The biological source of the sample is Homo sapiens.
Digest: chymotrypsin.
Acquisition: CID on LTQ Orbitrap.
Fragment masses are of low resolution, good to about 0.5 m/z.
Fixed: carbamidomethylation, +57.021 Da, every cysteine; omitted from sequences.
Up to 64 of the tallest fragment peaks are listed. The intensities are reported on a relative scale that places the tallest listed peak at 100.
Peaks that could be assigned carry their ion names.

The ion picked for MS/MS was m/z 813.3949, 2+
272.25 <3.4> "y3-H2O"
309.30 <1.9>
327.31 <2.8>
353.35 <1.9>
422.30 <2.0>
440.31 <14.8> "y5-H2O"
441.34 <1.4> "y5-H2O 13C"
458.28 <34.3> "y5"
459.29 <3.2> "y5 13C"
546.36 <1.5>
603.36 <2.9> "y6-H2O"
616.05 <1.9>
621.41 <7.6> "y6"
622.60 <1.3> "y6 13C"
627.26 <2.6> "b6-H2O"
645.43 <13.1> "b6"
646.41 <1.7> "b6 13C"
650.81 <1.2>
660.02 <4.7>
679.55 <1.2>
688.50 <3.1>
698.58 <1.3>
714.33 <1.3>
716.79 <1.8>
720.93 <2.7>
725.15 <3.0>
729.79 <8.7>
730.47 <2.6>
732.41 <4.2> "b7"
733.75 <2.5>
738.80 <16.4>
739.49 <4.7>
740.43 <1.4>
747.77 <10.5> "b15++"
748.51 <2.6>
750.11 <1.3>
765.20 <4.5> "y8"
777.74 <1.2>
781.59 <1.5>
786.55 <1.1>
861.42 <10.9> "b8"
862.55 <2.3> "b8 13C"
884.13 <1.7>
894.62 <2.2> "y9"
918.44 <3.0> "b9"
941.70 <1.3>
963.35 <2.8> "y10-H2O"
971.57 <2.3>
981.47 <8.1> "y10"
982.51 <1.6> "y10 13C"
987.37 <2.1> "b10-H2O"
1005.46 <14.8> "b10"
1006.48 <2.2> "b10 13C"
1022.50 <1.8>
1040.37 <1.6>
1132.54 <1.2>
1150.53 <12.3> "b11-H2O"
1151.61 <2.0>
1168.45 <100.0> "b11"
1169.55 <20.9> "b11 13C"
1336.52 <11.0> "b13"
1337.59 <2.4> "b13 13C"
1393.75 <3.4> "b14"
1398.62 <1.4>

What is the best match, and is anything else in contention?
- KVGTCVSEGSYPAGTL: confident, 99%

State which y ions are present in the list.
y5, y6, y8, y9 and y10.

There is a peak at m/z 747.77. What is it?
Identity of m/z 747.77: b15++ - the first 15 residues (KVGTCVSEGSYPAGT), charge 2+.

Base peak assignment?
m/z 1168.45 is labelled b11, which refers to the first 11 residues (KVGTCVSEGSY), charge 1+.